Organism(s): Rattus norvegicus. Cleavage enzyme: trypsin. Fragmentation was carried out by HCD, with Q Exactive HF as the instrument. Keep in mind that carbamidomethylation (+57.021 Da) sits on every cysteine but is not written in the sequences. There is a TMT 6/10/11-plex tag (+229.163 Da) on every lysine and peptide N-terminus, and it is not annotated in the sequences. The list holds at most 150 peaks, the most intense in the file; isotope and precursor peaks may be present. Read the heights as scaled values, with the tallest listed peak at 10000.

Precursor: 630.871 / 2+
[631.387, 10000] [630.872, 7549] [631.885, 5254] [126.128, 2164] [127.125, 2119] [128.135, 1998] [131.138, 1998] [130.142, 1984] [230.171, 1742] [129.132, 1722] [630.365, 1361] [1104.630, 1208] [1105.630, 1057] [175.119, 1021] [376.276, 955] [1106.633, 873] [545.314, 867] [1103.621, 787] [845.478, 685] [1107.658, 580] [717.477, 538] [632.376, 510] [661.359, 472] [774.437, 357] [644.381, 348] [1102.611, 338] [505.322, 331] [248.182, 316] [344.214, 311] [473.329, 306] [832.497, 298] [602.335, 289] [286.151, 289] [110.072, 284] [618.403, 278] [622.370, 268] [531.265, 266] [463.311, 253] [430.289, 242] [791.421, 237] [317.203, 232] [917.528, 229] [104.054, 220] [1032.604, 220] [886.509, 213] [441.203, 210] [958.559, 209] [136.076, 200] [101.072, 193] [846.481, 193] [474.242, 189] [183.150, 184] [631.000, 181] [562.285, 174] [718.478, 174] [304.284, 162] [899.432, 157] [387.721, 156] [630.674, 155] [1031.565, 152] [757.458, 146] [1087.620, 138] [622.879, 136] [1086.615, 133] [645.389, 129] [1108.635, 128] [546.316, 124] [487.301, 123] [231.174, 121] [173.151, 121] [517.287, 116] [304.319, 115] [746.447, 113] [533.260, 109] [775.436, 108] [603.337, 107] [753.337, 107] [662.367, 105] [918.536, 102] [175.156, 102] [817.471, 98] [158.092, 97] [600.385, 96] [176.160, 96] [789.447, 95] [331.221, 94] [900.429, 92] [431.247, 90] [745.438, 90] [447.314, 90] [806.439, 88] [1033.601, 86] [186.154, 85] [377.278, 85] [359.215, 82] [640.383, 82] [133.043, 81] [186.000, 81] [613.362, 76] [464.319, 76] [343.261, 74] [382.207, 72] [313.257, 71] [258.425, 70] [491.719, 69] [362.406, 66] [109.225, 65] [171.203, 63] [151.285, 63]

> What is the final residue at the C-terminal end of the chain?
Arginine, written R.

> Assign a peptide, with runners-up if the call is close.
#1 NSMVLALQR, 99%

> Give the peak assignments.
101.072 [imm. Q]; 104.054 [imm. M]; 126.128 [tag reporter]; 127.125 [tag reporter]; 128.135 [tag reporter]; 129.132 [tag reporter]; 130.142 [tag reporter]; 131.138 [tag reporter]; 158.092 [y1-NH3]; 175.119 [y1]; 230.171 [intact tag]; 231.174 [intact tag iso1]; 286.151 [y2-NH3]; 344.214 [b1]; 431.247 [b2]; 487.301 [y4]; 562.285 [b3]; 600.385 [y5]; 630.872 [precursor 2+]; 661.359 [b4]; 662.367 [b4 iso1]; 746.447 [a5]; 774.437 [b5]; 775.436 [b5 iso1]; 845.478 [b6]; 846.481 [b6 iso1]; 917.528 [y8]; 918.536 [y8 iso1]; 958.559 [b7]; 1086.615 [b8]; 1087.620 [b8 iso1]

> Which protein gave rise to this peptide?
Glutathione S-transferase theta-2 (Gstt2, P30713), residues 137 to 145.

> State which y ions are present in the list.
y1, y4, y5 and y8.

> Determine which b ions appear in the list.
b1, b2, b3, b4, b5, b6, b7 and b8.

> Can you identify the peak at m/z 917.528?
At m/z 917.528: y8, corresponding to the last 8 residues (SMVLALQR), charge 1+.